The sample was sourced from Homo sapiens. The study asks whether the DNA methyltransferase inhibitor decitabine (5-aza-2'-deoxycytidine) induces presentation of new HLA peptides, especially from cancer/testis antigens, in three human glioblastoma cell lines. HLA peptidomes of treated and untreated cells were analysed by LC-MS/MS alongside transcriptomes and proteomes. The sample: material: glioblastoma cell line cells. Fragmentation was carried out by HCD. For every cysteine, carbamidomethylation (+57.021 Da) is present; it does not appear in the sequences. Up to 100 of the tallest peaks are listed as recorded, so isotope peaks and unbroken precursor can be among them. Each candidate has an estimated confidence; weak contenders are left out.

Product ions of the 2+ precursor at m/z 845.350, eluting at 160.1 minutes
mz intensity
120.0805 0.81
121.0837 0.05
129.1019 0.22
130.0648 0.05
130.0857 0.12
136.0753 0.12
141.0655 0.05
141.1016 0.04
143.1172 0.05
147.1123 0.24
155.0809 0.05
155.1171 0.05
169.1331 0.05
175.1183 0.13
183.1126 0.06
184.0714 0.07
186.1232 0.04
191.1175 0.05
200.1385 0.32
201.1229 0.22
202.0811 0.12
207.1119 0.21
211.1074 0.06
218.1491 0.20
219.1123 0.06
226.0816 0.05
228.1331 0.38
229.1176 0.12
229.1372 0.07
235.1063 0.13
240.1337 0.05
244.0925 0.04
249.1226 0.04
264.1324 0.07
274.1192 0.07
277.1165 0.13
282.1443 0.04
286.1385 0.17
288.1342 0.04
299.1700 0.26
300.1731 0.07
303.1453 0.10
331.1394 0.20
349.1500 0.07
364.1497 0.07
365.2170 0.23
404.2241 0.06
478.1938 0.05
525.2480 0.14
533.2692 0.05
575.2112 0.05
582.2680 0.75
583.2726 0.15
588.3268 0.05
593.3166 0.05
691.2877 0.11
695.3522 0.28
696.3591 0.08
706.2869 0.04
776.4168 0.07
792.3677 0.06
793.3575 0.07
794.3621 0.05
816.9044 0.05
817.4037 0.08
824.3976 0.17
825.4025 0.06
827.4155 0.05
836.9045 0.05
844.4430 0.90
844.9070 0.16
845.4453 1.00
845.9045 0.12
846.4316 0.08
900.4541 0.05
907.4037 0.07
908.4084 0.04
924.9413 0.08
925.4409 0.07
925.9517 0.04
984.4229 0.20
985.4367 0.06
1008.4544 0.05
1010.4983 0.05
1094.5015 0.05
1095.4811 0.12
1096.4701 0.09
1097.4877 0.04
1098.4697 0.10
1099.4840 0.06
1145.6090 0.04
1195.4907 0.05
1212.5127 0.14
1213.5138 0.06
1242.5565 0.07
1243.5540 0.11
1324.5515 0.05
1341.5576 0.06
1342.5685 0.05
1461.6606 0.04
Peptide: (+43.01)-ASFENNCEIGCFAK
Match confidence: confident
Elemental formula: C70H104N20O25S2; Species: Homo sapiens; Precursor neutral mass: 1688.685 Da
Peak identities:
imm(F)	120.08
imm(F) isotope	121.08
y1-H2O	129.10
y1-NH3	130.09
y1	147.11
b2-H2O	184.07
int(FA-CO)	191.12
y2-H2O	200.14
y2-NH3	201.12
b2	202.08
int(SF-CO)	207.11
y2	218.15
int(FA)	219.11
int(EN-H2O)	226.08
int(SF)	235.11
int(EN)	244.09
int(FE-CO)	249.12
int(FE)	277.12
b3-H2O	331.14
b3	349.15
int(SFE)	364.15
y3	365.22
b4	478.19
y4	525.25
b5-NH3	575.21
y5	582.27
y5 isotope	583.27
y6	695.35
y6 isotope	696.36
b6	706.29
y7	824.40
y7 isotope	825.40
y8	984.42
y9	1098.47
y10-NH3	1195.49
y10	1212.51
y10 isotope	1213.51
y11	1341.56
y11 isotope	1342.57